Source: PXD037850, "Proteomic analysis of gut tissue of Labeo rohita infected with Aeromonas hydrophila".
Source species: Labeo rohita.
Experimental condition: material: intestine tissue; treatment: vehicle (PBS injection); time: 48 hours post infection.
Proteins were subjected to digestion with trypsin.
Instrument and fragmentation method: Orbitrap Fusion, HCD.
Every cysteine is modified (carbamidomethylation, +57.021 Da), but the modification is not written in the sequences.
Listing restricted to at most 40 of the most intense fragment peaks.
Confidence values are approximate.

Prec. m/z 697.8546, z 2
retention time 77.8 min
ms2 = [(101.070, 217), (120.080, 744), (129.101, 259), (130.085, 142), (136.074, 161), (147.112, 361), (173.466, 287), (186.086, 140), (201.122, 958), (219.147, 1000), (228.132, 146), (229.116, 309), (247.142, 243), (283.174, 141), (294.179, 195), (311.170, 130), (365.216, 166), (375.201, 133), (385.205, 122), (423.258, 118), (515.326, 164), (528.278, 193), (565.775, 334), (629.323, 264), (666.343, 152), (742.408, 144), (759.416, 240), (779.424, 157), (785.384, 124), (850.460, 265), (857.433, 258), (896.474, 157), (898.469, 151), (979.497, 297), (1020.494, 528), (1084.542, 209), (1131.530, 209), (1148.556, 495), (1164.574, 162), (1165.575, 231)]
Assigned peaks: {"y1 +K": 147.112, "y2 +F": 294.179, "y3 +A": 365.216, "y4 +Y": 528.278, "y5 +T": 629.323, "y6 +L": 742.408, "y7 +D": 857.433, "y8 +Y": 1020.494, "y9 +Q": 1148.556, "b2 +FV": 247.142, "b3 +Q": 375.201, "y1-H2O": 129.101, "y1-NH3": 130.085, "y9-NH3": 1131.530, "y9-H2O^2": 565.775, "a2": 219.147, "internal VQ": 228.132, "Q immonium": 101.070, "F immonium": 120.080, "Y immonium": 136.074}
Proposed peptide: FVQYDLTYAFK
Probability: 0.99
Mods: none
Molecular formula: C69H95N13O18
Mass error: +2.0 ppm
Matched intensity: 58%
Bond coverage: 9 of 10
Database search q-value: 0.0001
From protein: Lysosome-associated membrane glyco 1-like protein (ROHU_024028, A0A498MJC7)
Species: Labeo rohita
Observed mass: 1393.695 Da
Residues whose order the peaks leave open: F1-V2
Probable co-eluting peptide: DLGQEALNEYLK, charge 2, m/z 696.85; its peaks: b2 229.116, y3 423.258, y5 666.343, y6 779.424, y7 850.460, y8 979.497, y10 1164.574